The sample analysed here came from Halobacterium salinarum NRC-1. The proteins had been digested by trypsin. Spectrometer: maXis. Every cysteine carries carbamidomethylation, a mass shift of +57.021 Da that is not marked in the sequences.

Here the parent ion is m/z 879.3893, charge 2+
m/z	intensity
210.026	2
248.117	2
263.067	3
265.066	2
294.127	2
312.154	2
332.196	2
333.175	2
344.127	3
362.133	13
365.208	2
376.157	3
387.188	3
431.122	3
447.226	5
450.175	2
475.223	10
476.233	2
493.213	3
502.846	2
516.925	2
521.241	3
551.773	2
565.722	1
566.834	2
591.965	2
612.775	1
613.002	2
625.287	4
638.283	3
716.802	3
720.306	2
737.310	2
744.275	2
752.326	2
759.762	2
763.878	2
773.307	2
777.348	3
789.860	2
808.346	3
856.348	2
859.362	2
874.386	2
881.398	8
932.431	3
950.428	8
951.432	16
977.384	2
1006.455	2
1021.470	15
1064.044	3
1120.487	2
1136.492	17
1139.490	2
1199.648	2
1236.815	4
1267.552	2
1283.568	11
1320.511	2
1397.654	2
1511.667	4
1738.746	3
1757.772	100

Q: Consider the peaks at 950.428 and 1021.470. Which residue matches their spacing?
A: The residue matching the gap of 71.042 is alanine (A), residue mass 71.037.

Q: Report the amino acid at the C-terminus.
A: The residue is arginine (R).

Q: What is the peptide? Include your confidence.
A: VM(ox)DLFDAPTNYENGR
Estimated confidence: 99%

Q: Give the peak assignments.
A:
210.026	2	n/a
248.117	2	n/a
263.067	3	n/a
265.066	2	n/a
294.127	2	n/a
312.154	2	n/a
332.196	2	n/a
333.175	2	n/a
344.127	3	b3-H2O+
362.133	13	b3+
365.208	2	n/a
376.157	3	n/a
387.188	3	n/a
431.122	3	n/a
447.226	5	a4+
450.175	2	n/a
475.223	10	b4+
476.233	2	n/a
493.213	3	n/a
502.846	2	n/a
516.925	2	n/a
521.241	3	n/a
551.773	2	n/a
565.722	1	n/a
566.834	2	n/a
591.965	2	n/a
612.775	1	n/a
613.002	2	n/a
625.287	4	n/a
638.283	3	y5+
716.802	3	n/a
720.306	2	n/a
737.310	2	b6+
744.275	2	n/a
752.326	2	y6+
759.762	2	n/a
763.878	2	n/a
773.307	2	n/a
777.348	3	n/a
789.860	2	n/a
808.346	3	b7+
856.348	2	n/a
859.362	2	n/a
874.386	2	n/a
881.398	8	n/a
932.431	3	y8-H2O+
950.428	8	y8+
951.432	16	n/a
977.384	2	n/a
1006.455	2	b9+
1021.470	15	y9+
1064.044	3	n/a
1120.487	2	b10+
1136.492	17	y10+
1139.490	2	n/a
1199.648	2	n/a
1236.815	4	n/a
1267.552	2	n/a
1283.568	11	b11+
1320.511	2	n/a
1397.654	2	n/a
1511.667	4	y13+
1738.746	3	n/a
1757.772	100	precursor+

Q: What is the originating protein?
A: Dipeptide ABC transporter dipeptide-binding (dppA, Q9HMW9), residues 337 to 351; it is shared, with other genes numbering 1.